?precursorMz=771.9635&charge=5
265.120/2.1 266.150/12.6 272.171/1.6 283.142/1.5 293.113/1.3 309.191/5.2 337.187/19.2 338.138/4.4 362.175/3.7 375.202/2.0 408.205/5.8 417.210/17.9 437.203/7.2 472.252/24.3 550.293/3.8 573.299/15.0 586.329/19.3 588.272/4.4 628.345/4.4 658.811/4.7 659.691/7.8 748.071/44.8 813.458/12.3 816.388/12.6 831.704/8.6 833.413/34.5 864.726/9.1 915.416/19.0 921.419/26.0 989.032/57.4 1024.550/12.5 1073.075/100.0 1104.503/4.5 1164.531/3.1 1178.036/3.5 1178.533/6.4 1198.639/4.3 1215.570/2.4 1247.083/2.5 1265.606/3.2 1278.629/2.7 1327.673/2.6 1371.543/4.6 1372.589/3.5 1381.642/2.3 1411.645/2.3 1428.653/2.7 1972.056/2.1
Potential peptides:
1. TDSTGTHSLYTTYKDYEIMFHVSTMLPYTPNNK	0.90
Molecular formula: C172H255N41O56S2 | Error: +0.1 ppm | Cleavages seen: 9 of 32 | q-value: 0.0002 | Species: Mus musculus | Precursor neutral mass: 3854.781 Da | Order not shown by the fragments: T1-T11, T12-Y13, K14-M19, H21-V22, S23-L26, P27-Y28, N31-K33
Fragment matches: [(833.413, "y7"), (472.252, "y4"), (417.210, "y7(2+)"), (573.299, "y5"), (816.388, "y7-NH3"), (1178.533, "b20(2+) isotope"), (408.205, "y7-H2O(2+)"), (1104.503, "b19(2+)"), (362.175, "int(PYT)"), (1178.036, "b20(2+)"), (1265.606, "y11"), (1164.531, "b11"), (1428.653, "b13"), (1381.642, "b24-NH3(2+)"), (375.202, "y3")]

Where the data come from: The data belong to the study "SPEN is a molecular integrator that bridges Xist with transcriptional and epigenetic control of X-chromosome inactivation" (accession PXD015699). The sample is from Mus musculus. Experimental condition: material: nuclear extract; extract: GFP-trap immunoprecipitate. Protein cleavage by trypsin. Instrument = Q Exactive HF-X; fragmentation = HCD.